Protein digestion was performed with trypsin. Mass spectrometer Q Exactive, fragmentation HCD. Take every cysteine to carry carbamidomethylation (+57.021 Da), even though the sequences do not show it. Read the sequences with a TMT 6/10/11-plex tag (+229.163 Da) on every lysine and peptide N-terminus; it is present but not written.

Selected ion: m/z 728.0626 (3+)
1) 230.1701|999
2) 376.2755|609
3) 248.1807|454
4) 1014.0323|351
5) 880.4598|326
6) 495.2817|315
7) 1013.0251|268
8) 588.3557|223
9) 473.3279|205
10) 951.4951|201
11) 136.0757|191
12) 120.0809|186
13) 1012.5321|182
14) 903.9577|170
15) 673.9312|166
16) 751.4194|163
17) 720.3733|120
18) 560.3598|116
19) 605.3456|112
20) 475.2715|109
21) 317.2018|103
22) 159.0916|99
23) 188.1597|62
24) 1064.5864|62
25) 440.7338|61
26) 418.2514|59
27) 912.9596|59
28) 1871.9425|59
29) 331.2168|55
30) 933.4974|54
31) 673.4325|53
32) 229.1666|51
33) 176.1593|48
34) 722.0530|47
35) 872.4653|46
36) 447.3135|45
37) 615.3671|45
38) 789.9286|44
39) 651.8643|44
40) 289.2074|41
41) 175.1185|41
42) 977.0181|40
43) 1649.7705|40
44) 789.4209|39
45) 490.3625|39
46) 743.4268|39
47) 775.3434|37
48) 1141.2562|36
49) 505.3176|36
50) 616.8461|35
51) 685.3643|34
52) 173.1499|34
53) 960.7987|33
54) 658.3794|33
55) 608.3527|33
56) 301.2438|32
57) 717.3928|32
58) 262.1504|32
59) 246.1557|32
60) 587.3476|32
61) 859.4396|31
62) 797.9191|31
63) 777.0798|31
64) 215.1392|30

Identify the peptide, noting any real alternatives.
STGIYEALELRDNDK
Conf.: confident

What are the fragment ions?
- y1, 376.2755
- y2²⁺, 246.1557
- y3, 605.3456
- y4, 720.3733
- y6²⁺, 495.2817
- y9²⁺, 651.8643
- y11²⁺, 797.9191
- y14²⁺, 933.4974
- b1, 317.2018
- b2, 418.2514
- b3, 475.2715
- b4, 588.3557
- b5, 751.4194
- b6, 880.4598
- b7, 951.4951
- b8, 1064.5864
- b12²⁺, 789.4209
- b14²⁺, 903.9577
- y5-NH3, 859.4396
- a1, 289.2074
- a4, 560.3598
- precursor-H2O³⁺, 722.0530
- imm(Y), 136.0757
- tag ion, 230.1701
- b12²⁺ isotope, 789.9286

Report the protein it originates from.
Alpha-enolase (ENO1, P06733), residues 40 to 54.

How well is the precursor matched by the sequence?
From the calculated m/z, 728.0634, an error of -1.1 ppm follows.

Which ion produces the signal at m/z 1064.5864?
The identity of the m/z 1064.5864 peak is b8: the first 8 residues (STGIYEAL), charge 1+.

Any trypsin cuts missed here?
The missed-cleavage count is 1, with no cut after R11.